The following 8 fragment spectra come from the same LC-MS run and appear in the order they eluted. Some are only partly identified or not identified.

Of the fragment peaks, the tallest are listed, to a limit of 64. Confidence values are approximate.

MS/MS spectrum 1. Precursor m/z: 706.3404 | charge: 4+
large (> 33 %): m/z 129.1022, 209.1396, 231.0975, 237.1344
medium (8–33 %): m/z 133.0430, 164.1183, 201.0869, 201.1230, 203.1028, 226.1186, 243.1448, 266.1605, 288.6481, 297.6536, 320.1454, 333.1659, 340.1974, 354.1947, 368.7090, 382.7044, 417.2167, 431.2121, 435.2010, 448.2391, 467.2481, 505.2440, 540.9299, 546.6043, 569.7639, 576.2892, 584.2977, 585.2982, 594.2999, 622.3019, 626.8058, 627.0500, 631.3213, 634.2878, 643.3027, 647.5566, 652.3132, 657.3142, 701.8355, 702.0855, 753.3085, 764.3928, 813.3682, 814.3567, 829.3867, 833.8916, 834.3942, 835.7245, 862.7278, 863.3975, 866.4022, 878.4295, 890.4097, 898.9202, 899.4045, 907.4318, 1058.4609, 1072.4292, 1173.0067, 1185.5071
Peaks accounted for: y3 (320.1454), y4 (448.2391), y5 (585.2982), y7 (814.3567), y11++ (657.3142), y15++ (907.4318), y22+++ (862.7278), b2 (237.1344), b5 (594.2999), b5++ (297.6536), b6++ (354.1947), b7 (764.3928), b7++ (382.7044), b9++ (505.2440), b10++ (569.7639), b11++ (634.2878), b14+++ (546.6043), b15+++ (584.2977), y2-H2O (201.0869), y4-NH3 (431.2121), y14-H2O++ (833.8916), y14-NH3++ (834.3942), y15-NH3++ (898.9202), b3-H2O (333.1659), b5-H2O (576.2892), b5-H2O++ (288.6481), a2 (209.1396), p-H2O++++ (701.8355), p-NH3++++ (702.0855), TE-CO internal (203.1028), TE internal (231.0975), NK internal (243.1448), HK internal (266.1605)
Putative peptide: HVNKDLGNMEENKKLEENN[+0.9840]HKTEA [60%]; alternatively HVNKDLGNMEENKKLEEN[+0.9840]NHKTEA [30%]; alternatively HVNKDLGNMEEN[+0.9840]KKLEENNHKTEA [5%]
Taxon: Homo sapiens
Observed mass: 2821.332 Da

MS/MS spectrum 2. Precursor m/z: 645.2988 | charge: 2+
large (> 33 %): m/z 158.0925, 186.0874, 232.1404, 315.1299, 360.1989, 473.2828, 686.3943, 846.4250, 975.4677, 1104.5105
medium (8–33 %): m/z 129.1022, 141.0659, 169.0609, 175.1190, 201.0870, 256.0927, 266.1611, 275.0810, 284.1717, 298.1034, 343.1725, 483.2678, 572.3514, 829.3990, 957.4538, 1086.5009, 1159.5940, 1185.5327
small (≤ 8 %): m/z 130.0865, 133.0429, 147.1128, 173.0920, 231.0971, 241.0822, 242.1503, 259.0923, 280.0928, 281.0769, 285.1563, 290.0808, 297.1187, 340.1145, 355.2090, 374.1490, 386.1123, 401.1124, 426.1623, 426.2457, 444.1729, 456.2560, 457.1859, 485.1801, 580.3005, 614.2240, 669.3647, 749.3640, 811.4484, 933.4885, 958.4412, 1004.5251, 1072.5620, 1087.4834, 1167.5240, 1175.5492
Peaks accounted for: y1 (175.1190), y2 (232.1404), y3 (360.1989), y4 (473.2828), y5 (572.3514), y6 (686.3943), y7 (846.4250), y8 (975.4677), y9 (1104.5105), y10 (1175.5492), b2 (186.0874), b3 (315.1299), b4 (444.1729), y3-NH3 (343.1725), y4-NH3 (456.2560), y6-NH3 (669.3647), y7-NH3 (829.3990), y8-H2O (957.4538), y8-NH3 (958.4412), y9-H2O (1086.5009), y9-NH3 (1087.4834), b2-NH3 (169.0609), b3-H2O (297.1187), b3-NH3 (298.1034), b4-H2O (426.1623), a2 (158.0925), AE-CO internal (173.0920), AE internal (201.0870), EE-CO internal (231.0971), EE-H2O internal (241.0822), LQ internal (242.1503), EE internal (259.0923), C[+57.0215]N internal (275.0810), EC[+57.0215] internal (290.0808), C[+57.0215]NV internal (374.1490), C(cam) immonium (133.0429)
Putative peptide: NAEEC[+57.0215]NVLQGR [99%]
Mass error: +0.0 ppm
Cleavages seen: 10 of 10
Taxon: Homo sapiens
Observed mass: 1288.583 Da

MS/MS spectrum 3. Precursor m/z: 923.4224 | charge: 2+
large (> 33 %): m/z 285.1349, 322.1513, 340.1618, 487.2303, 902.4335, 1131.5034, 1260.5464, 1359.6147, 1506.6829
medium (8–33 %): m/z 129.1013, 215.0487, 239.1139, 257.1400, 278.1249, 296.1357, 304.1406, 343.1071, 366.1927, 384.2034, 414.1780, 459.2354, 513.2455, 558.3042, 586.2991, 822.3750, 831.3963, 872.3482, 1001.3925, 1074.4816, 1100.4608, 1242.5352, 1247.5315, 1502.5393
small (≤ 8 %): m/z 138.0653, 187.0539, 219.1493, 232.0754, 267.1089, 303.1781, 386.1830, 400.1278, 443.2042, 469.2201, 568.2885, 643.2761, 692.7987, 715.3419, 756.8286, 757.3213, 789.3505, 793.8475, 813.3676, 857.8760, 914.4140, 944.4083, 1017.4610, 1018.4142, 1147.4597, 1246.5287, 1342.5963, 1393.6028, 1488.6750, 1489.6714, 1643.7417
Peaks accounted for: y7 (831.3963), y8 (902.4335), y9 (1017.4610), y10 (1074.4816), y11 (1131.5034), y12 (1260.5464), y13 (1359.6147), y14 (1506.6829), y15 (1643.7417), y15++ (822.3750), b3 (340.1618), b4 (487.2303), b5 (586.2991), b6 (715.3419), b9 (944.4083), b15++ (793.8475), b16++ (857.8760), y8-NH3++ (443.2042), y12-H2O (1242.5352), y14-H2O (1488.6750), y15-H2O++ (813.3676), b3-H2O (322.1513), b4-H2O (469.2201), b5-H2O (568.2885), a4 (459.2354), a5 (558.3042), p-H2O++ (914.4140), TH internal (239.1139), HF-CO internal (257.1400), HF internal (285.1349), HFV internal (384.2034), THF internal (386.1830), HFVE internal (513.2455), y14-H2O 13C (1489.6714)
Putative peptide: TTHFVEGGDAGNREDQI [99%]
Mass error: +0.7 ppm
Cleavages seen: 11 of 16
Taxon: Homo sapiens
Observed mass: 1844.830 Da

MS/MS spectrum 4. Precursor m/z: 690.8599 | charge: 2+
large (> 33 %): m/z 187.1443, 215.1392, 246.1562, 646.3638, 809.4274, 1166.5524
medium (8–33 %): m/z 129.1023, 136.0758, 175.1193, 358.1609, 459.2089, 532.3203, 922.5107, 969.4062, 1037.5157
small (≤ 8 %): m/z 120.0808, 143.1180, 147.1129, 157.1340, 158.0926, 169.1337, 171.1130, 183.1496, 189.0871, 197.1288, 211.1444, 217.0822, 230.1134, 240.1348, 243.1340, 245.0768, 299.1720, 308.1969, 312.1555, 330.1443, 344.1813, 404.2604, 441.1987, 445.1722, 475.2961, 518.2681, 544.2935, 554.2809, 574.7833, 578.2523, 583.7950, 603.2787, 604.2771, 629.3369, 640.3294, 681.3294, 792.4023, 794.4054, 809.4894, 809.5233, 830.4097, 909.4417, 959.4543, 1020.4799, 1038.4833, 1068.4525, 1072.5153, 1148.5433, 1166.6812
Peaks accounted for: y1 (147.1129), y3 (404.2604), y4 (475.2961), y5 (532.3203), y6 (646.3638), y7 (809.4274), y8 (922.5107), y10++ (583.7950), y11++ (640.3294), b2 (215.1392), b3 (344.1813), b4 (459.2089), y1-H2O (129.1023), y6-NH3 (629.3369), y7-NH3 (792.4023), y10-H2O++ (574.7833), b2-H2O (197.1288), b4-H2O (441.1987), b5-H2O (554.2809), b9-H2O (959.4543), a2 (187.1443), ED-CO internal (217.0822), GAT internal (230.1134), LE internal (243.1340), ED internal (245.0768), LED internal (358.1609), Y immonium (136.0758)
Putative peptide: TLEDLYNGATRK [99%]
Mass error: +0.5 ppm
Cleavages seen: 10 of 11
Taxon: Homo sapiens
Observed mass: 1379.705 Da

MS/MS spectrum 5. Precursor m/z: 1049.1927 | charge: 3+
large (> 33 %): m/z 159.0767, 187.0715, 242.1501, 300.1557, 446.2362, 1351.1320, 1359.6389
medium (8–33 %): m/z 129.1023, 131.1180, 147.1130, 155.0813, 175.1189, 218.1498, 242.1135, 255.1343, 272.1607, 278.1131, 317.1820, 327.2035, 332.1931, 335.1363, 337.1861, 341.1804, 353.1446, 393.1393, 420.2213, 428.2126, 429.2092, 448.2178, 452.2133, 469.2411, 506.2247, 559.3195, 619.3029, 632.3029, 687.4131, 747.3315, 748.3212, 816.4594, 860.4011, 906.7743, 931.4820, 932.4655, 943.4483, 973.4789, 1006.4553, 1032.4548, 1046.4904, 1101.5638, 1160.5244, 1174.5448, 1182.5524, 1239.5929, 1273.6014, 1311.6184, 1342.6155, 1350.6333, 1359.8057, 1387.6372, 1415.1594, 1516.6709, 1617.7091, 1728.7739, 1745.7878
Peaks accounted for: y1 (147.1130), y2 (218.1498), y3 (332.1931), y4 (446.2362), y5 (559.3195), y6 (687.4131), y7 (816.4594), y8 (931.4820), b2 (187.0715), b3 (300.1557), b4 (428.2126), b11 (1174.5448), y1-H2O (129.1023), y4-NH3 (429.2092), a2 (159.0767), a3 (272.1607), PGS internal (242.1135), NYD internal (393.1393), PGSIN internal (469.2411), INYD internal (506.2247), PGSINY internal (632.3029)
Putative peptide: DAIQPGSINYDLLKTENLNDDEKLNNAK [90%]
Mass error: -0.4 ppm
Cleavages seen: 12 of 27
Taxon: Homo sapiens
Observed mass: 3144.556 Da

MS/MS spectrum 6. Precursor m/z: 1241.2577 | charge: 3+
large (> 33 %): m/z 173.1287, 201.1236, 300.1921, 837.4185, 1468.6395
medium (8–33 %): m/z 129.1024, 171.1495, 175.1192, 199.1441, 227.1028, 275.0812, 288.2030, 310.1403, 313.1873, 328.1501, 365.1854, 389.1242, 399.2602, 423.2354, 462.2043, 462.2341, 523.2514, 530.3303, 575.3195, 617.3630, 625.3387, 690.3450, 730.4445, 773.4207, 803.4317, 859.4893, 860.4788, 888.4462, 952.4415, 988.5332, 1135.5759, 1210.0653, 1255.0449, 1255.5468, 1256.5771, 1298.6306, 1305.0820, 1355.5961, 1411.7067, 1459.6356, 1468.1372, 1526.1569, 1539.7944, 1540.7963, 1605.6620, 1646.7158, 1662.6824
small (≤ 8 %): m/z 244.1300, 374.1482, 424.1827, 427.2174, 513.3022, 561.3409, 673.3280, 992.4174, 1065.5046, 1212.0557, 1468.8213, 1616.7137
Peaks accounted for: y2 (288.2030), y4 (530.3303), y5 (617.3630), y6 (730.4445), y7 (859.4893), y8 (988.5332), b2 (201.1236), b3 (300.1921), b4 (399.2602), b5 (513.3022), b6 (673.3280), a2 (173.1287), PET-H2O internal (310.1403), VVN internal (313.1873), PET internal (328.1501), VNC[+57.0215] internal (374.1482), NC[+57.0215]N internal (389.1242), PETV internal (427.2174)
Putative peptide: TVVVNC[+57.0215]NPETVSTDFDEC[+57.0215]DKLYFEELSLERI [90%]
Mass error: +9.1 ppm
Cleavages seen: 11 of 30
Taxon: Homo sapiens
Observed mass: 3720.751 Da

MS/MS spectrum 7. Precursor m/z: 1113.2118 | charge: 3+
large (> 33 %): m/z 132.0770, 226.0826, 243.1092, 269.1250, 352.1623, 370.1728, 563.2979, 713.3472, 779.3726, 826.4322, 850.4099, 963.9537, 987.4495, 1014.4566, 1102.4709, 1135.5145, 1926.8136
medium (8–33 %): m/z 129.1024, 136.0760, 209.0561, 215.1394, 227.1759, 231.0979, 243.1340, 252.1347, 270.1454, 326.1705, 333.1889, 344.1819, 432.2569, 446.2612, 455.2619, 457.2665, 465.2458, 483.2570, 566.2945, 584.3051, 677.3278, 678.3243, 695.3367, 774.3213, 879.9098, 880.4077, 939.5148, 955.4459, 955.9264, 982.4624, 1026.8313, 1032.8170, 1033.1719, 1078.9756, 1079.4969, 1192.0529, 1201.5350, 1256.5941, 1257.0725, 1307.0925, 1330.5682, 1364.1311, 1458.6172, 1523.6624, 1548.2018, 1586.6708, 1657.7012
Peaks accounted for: y3 (333.1889), y4 (432.2569), y5 (563.2979), y6 (678.3243), y7 (779.3726), y8 (850.4099), y16++ (879.9098), y18++ (963.9537), y23++ (1256.5941), b2 (243.1092), b9 (955.4459), b2-NH3 (226.0826), TPA-H2O internal (252.1347), PGN internal (269.1250), TPA internal (270.1454), LTE-H2O internal (326.1705), LTE internal (344.1819), VDH internal (352.1623), PGNT internal (370.1728), LTEI internal (457.2665), PGNTL internal (483.2570), PGNTLT internal (584.3051), y16++ 13C (880.4077)
Putative peptide: NQPGNTLTEILETPATAQQEVDHATDMVSRA [90%]
Mass error: +7.3 ppm
Cleavages seen: 11 of 30
Taxon: Homo sapiens
Observed mass: 3336.614 Da

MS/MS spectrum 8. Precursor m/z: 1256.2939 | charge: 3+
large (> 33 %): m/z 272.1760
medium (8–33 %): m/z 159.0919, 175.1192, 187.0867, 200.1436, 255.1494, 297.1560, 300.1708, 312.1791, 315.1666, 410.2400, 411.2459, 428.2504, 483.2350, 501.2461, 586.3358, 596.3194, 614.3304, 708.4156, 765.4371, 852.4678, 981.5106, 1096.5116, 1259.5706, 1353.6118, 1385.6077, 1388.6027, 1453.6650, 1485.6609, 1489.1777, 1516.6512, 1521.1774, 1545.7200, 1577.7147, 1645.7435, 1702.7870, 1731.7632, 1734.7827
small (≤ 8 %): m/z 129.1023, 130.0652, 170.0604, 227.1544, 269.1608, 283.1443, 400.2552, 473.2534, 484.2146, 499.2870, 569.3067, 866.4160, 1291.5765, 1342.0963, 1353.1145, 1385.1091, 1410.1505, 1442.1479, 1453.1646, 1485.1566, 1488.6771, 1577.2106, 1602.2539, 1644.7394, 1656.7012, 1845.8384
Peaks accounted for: y1 (175.1192), y2 (312.1791), y3 (411.2459), y6 (708.4156), y7 (765.4371), y8 (852.4678), y9 (981.5106), y15++ (866.4160), b2 (300.1708), b5 (501.2461), b6 (614.3304), b5-H2O (483.2350), b6-H2O (596.3194), a2 (272.1760), a5 (473.2534), a6 (586.3358), IGGS internal (315.1666), W immonium (159.0919)
Putative peptide: WIGGSILASLSTFQQM[+15.9949]WISKQEYDESGPSIVHR [90%]
Mass error: +3.7 ppm
Cleavages seen: 11 of 32
Observed mass: 3765.860 Da

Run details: The sample derives from Homo sapiens. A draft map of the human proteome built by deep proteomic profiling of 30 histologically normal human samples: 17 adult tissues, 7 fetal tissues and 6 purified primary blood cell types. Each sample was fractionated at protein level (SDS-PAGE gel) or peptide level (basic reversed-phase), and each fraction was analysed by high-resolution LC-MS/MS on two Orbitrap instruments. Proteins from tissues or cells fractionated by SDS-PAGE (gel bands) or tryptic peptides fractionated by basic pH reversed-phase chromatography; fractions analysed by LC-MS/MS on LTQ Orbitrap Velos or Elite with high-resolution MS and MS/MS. Experimental condition: clinical group: histologically normal; time: fetal; material: liver; extract: basic reversed-phase peptide fractionation; method: basic reversed-phase fractionation, LTQ Orbitrap Elite; fraction: 05. Ion dissociation was performed by HCD.